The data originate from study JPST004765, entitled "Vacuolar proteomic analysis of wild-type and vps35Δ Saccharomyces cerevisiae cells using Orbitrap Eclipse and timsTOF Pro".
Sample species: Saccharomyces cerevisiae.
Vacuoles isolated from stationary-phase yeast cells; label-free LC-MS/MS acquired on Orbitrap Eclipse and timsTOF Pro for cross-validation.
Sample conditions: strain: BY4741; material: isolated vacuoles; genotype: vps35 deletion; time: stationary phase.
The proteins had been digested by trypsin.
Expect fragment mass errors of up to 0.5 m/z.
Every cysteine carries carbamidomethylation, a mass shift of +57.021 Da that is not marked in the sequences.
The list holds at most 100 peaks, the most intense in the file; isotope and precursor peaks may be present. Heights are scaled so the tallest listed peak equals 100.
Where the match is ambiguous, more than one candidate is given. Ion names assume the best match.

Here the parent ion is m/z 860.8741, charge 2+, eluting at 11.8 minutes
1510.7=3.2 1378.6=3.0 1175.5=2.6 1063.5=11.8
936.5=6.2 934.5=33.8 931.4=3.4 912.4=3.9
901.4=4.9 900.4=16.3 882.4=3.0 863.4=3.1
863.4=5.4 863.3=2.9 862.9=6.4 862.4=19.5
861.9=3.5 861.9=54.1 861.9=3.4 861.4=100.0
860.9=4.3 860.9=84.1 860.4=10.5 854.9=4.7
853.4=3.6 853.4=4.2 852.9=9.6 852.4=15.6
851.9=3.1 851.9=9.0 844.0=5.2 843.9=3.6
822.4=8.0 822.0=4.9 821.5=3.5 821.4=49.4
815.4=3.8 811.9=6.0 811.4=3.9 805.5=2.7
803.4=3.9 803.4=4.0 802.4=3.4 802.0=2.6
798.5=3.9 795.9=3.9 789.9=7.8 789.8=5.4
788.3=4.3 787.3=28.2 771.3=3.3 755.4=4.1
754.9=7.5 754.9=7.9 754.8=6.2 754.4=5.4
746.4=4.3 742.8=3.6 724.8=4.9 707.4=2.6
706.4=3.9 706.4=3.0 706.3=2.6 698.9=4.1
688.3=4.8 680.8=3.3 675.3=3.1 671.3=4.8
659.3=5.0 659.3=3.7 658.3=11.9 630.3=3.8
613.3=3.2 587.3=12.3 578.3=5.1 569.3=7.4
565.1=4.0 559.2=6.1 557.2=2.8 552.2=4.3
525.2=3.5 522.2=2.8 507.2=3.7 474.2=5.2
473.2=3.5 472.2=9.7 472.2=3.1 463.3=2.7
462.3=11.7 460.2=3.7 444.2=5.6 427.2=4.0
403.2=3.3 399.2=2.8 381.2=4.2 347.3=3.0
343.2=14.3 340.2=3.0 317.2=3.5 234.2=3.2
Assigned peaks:
* 234.2 = y_2 +SK
* 347.3 = y_3 +L
* 462.3 = y_4 +D
* 706.4 = y_6 +ED
* 821.4 = y_7 +D
* 934.5 = y_8 +I
* 1063.5 = y_9 +E
* 1378.6 = y_12 +EDA
* 754.4 = y_13 2+ +E
* 811.4 = y_14 2+ +N
* 343.2 = b_3 +VNE
* 472.2 = b_4 +E
* 587.3 = b_5 +D
* 658.3 = b_6 +A
* 787.3 = b_7 +E
* 900.4 = b_8 +I
* 688.3 = y_6-H2O
* 803.4 = y_7-H2O
* 569.3 = b_5-H2O
* 882.4 = b_8-H2O
* 630.3 = a_6
* 851.9 = precursor-H2O 2+
* 463.3 = y_4 M+1
* 473.2 = b_4 M+1
* 659.3 = b_6 M+1
* 788.3 = b_7 M+1
* 901.4 = b_8 M+1
Best match: VNEEDAEIDEDDLSK
Probability correct: 99%
Competing matches: -
Theoretical neutral mass: 1719.7323 Da; Matched intensity: 32%; Protein match: Nucleoporin NUP145 (NUP145, P49687); Location: 611-625; Protein's organism: Saccharomyces cerevisiae; Precursor neutral mass: 1719.734 Da; Termini: one end was not made by the enzyme; Order not shown by the fragments: E10-D11, S14-K15